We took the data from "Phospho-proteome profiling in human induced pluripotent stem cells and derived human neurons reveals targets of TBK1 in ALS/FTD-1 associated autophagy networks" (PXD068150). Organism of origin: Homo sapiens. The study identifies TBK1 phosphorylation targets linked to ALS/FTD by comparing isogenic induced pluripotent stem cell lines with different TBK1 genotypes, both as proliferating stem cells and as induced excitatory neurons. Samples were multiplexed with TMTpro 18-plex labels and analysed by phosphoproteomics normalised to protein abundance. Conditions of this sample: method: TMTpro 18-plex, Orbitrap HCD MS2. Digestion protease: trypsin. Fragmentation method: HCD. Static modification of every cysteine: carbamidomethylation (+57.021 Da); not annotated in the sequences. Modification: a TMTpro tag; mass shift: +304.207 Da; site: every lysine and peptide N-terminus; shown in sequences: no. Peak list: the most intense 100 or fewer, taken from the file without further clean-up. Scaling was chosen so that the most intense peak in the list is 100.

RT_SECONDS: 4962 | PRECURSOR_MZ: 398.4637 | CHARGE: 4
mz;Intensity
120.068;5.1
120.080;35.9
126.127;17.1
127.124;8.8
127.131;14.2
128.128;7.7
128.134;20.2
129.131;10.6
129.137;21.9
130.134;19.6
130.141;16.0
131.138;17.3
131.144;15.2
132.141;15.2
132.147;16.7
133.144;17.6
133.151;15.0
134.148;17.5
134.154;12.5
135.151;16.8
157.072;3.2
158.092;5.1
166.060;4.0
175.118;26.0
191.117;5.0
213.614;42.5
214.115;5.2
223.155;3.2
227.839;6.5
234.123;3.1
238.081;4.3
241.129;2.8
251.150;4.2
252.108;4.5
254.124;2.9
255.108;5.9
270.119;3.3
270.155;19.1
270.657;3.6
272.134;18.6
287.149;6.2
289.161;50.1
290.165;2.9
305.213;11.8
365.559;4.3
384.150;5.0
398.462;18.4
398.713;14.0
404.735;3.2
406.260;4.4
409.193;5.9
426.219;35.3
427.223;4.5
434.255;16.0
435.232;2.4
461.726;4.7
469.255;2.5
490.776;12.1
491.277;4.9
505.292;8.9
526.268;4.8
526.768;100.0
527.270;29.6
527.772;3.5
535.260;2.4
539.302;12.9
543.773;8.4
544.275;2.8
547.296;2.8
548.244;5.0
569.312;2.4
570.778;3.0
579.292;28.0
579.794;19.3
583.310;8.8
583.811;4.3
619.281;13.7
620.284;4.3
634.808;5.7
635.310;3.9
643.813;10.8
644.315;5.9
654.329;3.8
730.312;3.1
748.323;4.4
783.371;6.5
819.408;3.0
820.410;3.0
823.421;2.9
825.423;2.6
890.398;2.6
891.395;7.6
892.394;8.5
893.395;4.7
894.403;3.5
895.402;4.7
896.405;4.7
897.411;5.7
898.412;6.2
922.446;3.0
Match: EAFREDLHNR (almost certain)
Mass error: +1.4 ppm | Share of listed intensity explained: 81% | Neutral mass: 1589.826 Da
Peaks accounted for: y1 (175.118); y2 (289.161); y3 (426.219); y3++ (213.614); y4 (539.302); y4++ (270.155); y5 (654.329); y6 (783.371); y8++ (543.773); y9++ (579.292); b1 (434.255); b2 (505.292); b4++ (404.735); b5++ (469.255); b6++ (526.768); b7++ (583.310); y1-NH3 (158.092); y2-NH3 (272.134); y3-NH3 (409.193); y7-NH3 (922.446); y7-NH3++ (461.726); y8-NH3++ (535.260); y9-NH3++ (570.778); a1 (406.260); parent++++ (398.462); LH-CO internal (223.155); LH internal (251.150); HN internal (252.108); FRED internal (548.244); immonium F (120.080); cleaved tag (305.213); tag reporter (126.127); tag reporter (127.124); tag reporter (127.131); tag reporter (128.128); tag reporter (128.134); tag reporter (129.131); tag reporter (129.137); tag reporter (130.134); tag reporter (130.141); tag reporter (131.138); tag reporter (131.144); tag reporter (132.141); tag reporter (132.147); tag reporter (133.144); tag reporter (133.151); tag reporter (134.148); tag reporter (134.154); tag reporter (135.151); y3++ M+1 (214.115); y4++ M+1 (270.657); y2 M+1 (290.165); parent++++ M+1 (398.713); y3 M+1 (427.223); b6++ M+1 (527.270); b6++ M+2 (527.772); y8++ M+1 (544.275); y9++ M+1 (579.794); b7++ M+1 (583.811)